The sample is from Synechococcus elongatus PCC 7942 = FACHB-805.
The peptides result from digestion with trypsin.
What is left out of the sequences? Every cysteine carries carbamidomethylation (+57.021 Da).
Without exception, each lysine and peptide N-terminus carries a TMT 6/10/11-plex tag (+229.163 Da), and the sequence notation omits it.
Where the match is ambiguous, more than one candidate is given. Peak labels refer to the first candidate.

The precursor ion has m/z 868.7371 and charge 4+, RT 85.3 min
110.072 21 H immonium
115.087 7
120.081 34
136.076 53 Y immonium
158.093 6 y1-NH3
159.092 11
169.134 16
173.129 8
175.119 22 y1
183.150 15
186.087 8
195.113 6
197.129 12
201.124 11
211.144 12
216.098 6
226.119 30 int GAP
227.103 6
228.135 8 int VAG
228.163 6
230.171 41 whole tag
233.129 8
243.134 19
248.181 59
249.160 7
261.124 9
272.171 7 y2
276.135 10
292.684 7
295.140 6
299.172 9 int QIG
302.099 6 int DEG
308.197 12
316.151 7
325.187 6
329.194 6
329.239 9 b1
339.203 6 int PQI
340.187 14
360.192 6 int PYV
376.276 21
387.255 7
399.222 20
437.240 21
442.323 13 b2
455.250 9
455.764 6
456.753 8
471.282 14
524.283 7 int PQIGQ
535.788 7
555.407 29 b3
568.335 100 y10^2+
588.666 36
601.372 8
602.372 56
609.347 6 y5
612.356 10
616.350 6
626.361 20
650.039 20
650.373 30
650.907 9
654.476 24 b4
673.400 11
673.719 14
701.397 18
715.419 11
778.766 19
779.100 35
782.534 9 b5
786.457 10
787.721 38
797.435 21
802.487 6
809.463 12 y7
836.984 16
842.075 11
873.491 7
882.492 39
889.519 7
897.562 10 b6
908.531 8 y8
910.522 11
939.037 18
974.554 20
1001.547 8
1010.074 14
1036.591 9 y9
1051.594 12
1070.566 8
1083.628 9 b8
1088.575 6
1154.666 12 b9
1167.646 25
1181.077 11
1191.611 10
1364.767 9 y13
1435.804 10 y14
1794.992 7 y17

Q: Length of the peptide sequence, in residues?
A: Residues: 31.

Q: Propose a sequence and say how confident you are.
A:
  VLLVQDEGAPQIGQPYVAGATVQVTVLSHPR	confident
Probable second peptide in the scan: VDTAVASGASLEEAWSSIPEK (3+), giving y1 376.28, y3 602.37, b4 616.35, b5 715.42, b6 786.46, y5 802.49, b7 873.49, y6 889.52, b9 1001.55, b10 1088.58